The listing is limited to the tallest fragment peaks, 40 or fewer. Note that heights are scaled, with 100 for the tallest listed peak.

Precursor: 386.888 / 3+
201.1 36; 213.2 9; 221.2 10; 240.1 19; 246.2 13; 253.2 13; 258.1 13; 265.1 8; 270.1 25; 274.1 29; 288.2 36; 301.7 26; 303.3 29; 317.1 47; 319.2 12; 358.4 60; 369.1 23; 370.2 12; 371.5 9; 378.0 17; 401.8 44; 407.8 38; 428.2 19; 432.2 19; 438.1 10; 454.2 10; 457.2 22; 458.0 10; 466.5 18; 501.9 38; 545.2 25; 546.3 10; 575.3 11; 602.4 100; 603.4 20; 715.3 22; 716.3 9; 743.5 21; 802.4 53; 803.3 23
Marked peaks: y2 +KR at 303.3, y3 +E at 432.2, y4 +L at 545.2, y5 +G at 602.4, y5 2+ at 301.7, y6 +L at 715.3, y6 2+ at 358.4, y7 +S at 802.4, y7 2+ at 401.8, y8 2+ +E at 466.5, y9 2+ +A at 501.9, b6-H2O 2+ at 270.1, y4 isotope at 546.3, y5 isotope at 603.4, y6 isotope at 716.3, y7 isotope at 803.3
Shortlist:
#1 GVAESLGLEKR - very high
Modified residues: none
Matched intensity: 54%
Bonds covered: 8 of 10
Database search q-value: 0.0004
From protein: Urease subunit alpha (ureC, P77837)
Precursor neutral mass: 1157.642 Da
Residues whose order the peaks leave open: G1-V2, K10-R11

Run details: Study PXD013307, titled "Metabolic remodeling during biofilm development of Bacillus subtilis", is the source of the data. Source species: Bacillus subtilis subsp. subtilis NCIB 3610 = ATCC 6051 = DSM 10. Sample conditions: strain: NCIB 3610; material: pellicle biofilm cells; time: 28 h. Enzyme used for proteolysis: trypsin. Fragmentation method: HCD. Fragment tolerance: 0.5 m/z.